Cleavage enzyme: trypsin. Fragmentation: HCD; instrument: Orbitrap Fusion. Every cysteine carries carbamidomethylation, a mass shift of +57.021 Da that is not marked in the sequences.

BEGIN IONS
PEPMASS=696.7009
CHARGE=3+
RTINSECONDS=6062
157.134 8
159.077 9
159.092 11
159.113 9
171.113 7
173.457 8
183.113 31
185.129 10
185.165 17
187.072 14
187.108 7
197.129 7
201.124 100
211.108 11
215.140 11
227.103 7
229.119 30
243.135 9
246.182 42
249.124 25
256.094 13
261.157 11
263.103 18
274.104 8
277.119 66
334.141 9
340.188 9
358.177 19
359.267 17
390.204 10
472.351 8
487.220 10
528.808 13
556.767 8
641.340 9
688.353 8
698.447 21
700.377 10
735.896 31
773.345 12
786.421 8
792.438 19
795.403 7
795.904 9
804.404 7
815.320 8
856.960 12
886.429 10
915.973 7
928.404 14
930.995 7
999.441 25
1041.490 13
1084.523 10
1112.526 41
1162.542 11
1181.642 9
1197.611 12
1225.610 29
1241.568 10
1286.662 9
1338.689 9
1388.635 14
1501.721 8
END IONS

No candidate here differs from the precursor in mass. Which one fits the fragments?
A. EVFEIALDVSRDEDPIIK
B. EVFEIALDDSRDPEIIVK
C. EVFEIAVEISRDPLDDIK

EVFEIALDDSRDPEIIVK, choice B.

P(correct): 99%
Peaks accounted for:
201.124 → a2
246.182 → y2
735.896 → y13^2
229.119 → b2
698.447 → y6
358.177 → b3-H2O
792.438 → y14^2
359.267 → y3
528.808 → y9^2
856.960 → y15^2
211.108 → b2-H2O
390.204 → internal FEI
487.220 → b4-H2O
700.377 → y12^2
340.188 → internal PEI
1286.662 → y11
472.351 → y4